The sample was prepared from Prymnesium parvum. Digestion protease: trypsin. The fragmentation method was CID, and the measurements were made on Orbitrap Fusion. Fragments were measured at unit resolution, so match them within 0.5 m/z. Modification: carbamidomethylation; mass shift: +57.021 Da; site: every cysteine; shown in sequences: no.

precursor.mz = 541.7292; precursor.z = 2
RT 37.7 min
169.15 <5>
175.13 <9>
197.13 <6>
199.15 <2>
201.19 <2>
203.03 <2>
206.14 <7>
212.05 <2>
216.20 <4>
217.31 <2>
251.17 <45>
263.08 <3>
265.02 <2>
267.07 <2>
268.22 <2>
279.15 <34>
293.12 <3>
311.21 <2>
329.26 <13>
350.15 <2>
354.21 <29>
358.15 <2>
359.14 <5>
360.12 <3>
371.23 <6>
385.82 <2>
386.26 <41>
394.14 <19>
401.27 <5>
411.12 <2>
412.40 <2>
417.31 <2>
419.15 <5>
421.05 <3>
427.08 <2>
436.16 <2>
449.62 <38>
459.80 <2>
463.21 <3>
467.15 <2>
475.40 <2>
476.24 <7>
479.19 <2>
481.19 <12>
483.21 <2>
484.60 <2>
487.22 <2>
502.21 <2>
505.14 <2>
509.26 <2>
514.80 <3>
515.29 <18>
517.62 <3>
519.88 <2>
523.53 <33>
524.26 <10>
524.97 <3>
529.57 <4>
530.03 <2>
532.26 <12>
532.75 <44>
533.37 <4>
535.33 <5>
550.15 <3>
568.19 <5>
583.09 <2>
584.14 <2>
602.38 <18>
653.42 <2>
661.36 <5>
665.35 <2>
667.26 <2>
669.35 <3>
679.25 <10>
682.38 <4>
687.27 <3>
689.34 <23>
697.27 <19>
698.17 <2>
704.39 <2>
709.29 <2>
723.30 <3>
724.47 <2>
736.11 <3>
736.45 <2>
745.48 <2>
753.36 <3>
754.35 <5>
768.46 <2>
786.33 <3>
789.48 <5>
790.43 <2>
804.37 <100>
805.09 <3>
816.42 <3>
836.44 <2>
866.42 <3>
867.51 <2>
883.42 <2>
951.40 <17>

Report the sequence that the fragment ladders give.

The precursor at m/z 541.7292, charge 2+, has a neutral mass of 1081.444 Da.

y ladder as read from the C-terminus, with water plus a proton (19.018) as the base:
y1 175.13: +156.11 = R
y3 329.26: +154.13 = a gap that could be G + P
y4 386.26: +57.00 = G
y5 515.29: +129.03 = E
y6 602.38: +87.09 = S
y7 689.34: +86.96 = S
y8 804.37: +115.03 = D
y9 951.40: +147.03 = F
Last y ion to whole peptide (MH+): 131.05 = M

b-ion ladder, read starting at the N-terminus, from a single proton (1.007):
b2 279.15: +278.14 = a gap that could be D + Y, or F + M, or M + M(+15.99)
b3 394.14: +114.99 = D
b4 481.19: +87.05 = S
b5 568.19: +87.00 = S
b6 697.27: +129.08 = E
b7 754.35: +57.08 = G
MH+ less water exceeds the last b ion by 310.09, corresponding to a gap that could be F + Y, or M(+15.99) + Y

Putting the steps together: MFDSSEG<gap 154.13>R. This is not a full sequence.

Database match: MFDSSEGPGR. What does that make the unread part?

PG weighs 154.074, for the gap of 154.13.
Calculated mass 1081.450 Da; observed 1081.444 Da.

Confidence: 0.99
Peak annotations: {"y1": 175.13, "a2": 251.17, "b2": 279.15, "y3-H2O": 311.21, "y3": 329.26, "y4": 386.26, "b3": 394.14, "b4-H2O": 463.21, "y9^2": 476.24, "b4": 481.19, "y5": 515.29, "p-H2O^2": 532.75, "b5-H2O": 550.15, "b5": 568.19, "y6": 602.38, "b6-H2O": 679.25, "y7": 689.34, "b6": 697.27, "b6 M+1": 698.17, "b7": 754.35, "y8-H2O": 786.33, "y8": 804.37, "y9": 951.40}